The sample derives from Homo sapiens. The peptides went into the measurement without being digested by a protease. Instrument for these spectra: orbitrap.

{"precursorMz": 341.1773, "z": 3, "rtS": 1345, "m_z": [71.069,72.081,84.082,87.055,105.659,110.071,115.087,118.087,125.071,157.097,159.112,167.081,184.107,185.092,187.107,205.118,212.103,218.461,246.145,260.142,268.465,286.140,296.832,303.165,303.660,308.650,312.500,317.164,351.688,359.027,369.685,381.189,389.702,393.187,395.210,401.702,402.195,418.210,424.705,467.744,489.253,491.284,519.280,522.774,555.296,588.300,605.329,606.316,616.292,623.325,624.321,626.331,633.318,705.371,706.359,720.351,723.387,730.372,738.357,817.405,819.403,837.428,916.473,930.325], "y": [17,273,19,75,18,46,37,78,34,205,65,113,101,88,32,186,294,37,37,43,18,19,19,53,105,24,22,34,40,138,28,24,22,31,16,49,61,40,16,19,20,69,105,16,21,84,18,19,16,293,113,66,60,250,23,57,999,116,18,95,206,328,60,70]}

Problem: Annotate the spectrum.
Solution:
72.081 → immonium V
87.055 → immonium N
110.071 → immonium H
118.087 → y1
157.097 → a2
167.081 → b2-H2O
184.107 → int PN-CO
185.092 → b2
187.107 → y2-H2O
205.118 → y2
212.103 → int PN
303.165 → b6-H2O++
381.189 → y4-H2O
467.744 → y9++
519.280 → int PARGH
555.296 → y5
623.325 → b6
626.331 → y6
705.371 → y7-H2O
706.359 → y7-NH3
723.387 → y7
817.405 → b8
837.428 → y8
916.473 → y9-H2O

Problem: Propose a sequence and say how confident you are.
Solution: SPNPARGHSV
Chance of being right: 0.99

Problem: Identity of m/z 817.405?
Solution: m/z 817.405 is labelled b8, which refers to the first 8 residues (SPNPARGH), charge 1+.

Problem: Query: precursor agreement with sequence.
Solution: 0.0 ppm, based on a calculated m/z of 341.1773.

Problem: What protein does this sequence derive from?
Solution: Myc proto-oncogene protein (MYC, P01106), residues 176 to 185.